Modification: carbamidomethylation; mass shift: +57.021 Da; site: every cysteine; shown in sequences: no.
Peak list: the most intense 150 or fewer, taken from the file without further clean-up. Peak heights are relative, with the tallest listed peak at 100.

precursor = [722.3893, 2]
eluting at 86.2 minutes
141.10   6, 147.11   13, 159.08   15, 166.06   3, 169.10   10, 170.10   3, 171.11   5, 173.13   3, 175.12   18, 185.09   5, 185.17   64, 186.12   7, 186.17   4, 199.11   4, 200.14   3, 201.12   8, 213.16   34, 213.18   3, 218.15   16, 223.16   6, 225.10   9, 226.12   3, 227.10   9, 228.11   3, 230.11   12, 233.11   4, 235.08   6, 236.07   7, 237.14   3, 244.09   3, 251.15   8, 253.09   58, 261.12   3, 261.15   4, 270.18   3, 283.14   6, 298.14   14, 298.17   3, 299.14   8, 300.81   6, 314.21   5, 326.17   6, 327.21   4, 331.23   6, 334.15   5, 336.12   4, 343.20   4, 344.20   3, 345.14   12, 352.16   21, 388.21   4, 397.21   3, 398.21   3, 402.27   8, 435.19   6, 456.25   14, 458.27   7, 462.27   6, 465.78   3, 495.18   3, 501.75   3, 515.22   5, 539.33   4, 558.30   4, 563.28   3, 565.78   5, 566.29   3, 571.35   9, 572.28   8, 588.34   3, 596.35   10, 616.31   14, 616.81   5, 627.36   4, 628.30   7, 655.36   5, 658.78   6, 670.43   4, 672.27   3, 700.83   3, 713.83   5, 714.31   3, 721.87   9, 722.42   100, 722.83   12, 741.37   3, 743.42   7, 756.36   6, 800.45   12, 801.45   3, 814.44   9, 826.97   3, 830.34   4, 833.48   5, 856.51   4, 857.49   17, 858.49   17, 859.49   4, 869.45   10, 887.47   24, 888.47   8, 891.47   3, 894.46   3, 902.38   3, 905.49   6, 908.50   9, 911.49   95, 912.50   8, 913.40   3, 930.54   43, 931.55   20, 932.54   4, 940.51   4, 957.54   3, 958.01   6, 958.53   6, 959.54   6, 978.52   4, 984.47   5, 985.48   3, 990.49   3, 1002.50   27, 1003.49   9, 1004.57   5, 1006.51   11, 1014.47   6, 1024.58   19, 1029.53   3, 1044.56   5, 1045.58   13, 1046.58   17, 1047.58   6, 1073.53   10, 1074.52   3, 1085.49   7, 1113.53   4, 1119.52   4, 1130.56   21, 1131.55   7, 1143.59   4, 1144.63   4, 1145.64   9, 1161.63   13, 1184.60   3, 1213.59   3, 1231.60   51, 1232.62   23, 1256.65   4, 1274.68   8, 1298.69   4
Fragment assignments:
147.11 y1
185.17 a2
186.17 a2 iso1
200.14 y2-H2O
201.12 y2-NH3
213.16 b2
218.15 y2
230.11 int. TGA
244.09 int. GAD
314.21 b3
331.23 y3
345.14 int. TGAD
402.27 y4
501.75 y10(2+)
539.33 y5
565.78 y12(2+)
596.35 y6
616.31 y13(2+)
616.81 y13(2+) iso1
743.42 y7
887.47 y9
888.47 y9 iso1
1002.50 y10
1073.53 y11
1074.52 y11 iso1
1113.53 b12
1130.56 y12
1213.59 y13-H2O
1231.60 y13
Candidate sequences:
1. LVTGADSGFGHALAK - very likely
Precursor mass error: +8.5 ppm | Explained intensity: 27% | Cleavages seen: 12 of 14 | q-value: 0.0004 | Protein match: Estradiol 17-beta-dehydrogenase 2 (Hsd17b2, Q62730) | Position in protein: 87-101 | Organism: Rattus norvegicus | Observed mass: 1442.764 Da | Peptide ends: one end was not made by the enzyme

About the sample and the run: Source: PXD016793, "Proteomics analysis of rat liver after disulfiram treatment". This one is from Rattus norvegicus. The sample: strain: Sprague-Dawley; material: liver; treatment: none (standard diet alone); dose: 0 mg/kg body weight; medium: standard diet; time: 12 weeks. The peptides come from proteins digested with trypsin. Mass spectrometer Q Exactive, fragmentation HCD.